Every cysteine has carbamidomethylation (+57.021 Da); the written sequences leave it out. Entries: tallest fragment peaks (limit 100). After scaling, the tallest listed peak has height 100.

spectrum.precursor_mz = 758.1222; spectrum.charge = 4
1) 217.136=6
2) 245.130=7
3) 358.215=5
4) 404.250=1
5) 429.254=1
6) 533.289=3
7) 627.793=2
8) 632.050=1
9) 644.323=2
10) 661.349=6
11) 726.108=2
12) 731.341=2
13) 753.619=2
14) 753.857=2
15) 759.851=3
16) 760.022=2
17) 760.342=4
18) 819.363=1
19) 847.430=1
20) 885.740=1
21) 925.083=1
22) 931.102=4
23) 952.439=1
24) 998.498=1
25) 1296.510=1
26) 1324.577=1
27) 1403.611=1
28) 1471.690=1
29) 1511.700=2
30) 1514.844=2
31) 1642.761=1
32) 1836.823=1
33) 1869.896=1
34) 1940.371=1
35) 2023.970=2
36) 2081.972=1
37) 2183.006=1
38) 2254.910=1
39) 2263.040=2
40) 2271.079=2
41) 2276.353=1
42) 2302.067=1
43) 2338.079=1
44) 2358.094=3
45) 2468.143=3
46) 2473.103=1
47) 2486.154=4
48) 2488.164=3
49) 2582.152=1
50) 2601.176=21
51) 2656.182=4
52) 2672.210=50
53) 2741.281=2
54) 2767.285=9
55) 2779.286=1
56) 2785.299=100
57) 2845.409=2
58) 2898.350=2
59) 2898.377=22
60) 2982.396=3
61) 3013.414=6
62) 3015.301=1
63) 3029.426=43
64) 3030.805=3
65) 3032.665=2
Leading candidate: MLLADQGQSWKEEVVTVETWQEGSLK with a potassium ion in place of a proton (+37.956 Da) (unlocalised) (40%); or anything else (60%)
Neutral mass: 3028.460 Da
Annotation:
- 217.136: a2
- 245.130: b2
- 358.215: b3
- 404.250: y4
- 429.254: b4
- 533.289: y5
- 644.323: y6-NH3
- 661.349: y6
- 753.857: precursor-NH3^4
- 847.430: y7
- 1642.761: y14
- 1836.823: b16-NH3
- 2081.972: b18
- 2183.006: b19
- 2358.094: y20
- 2468.143: y21-H2O
- 2486.154: y21
- 2601.176: y22
- 2672.210: y23
- 2767.285: y24-H2O
- 2785.299: y24
- 2898.377: y25
- 3029.426: precursor

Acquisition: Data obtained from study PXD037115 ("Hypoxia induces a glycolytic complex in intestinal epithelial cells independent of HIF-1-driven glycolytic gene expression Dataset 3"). The sample was obtained from Homo sapiens. Conditions of this sample: strain: Caco-2; material: cells. Digestion of the proteins employed trypsin. Instrument = Q Exactive. The software merged each recognised isotope cluster into one peak at charge 1.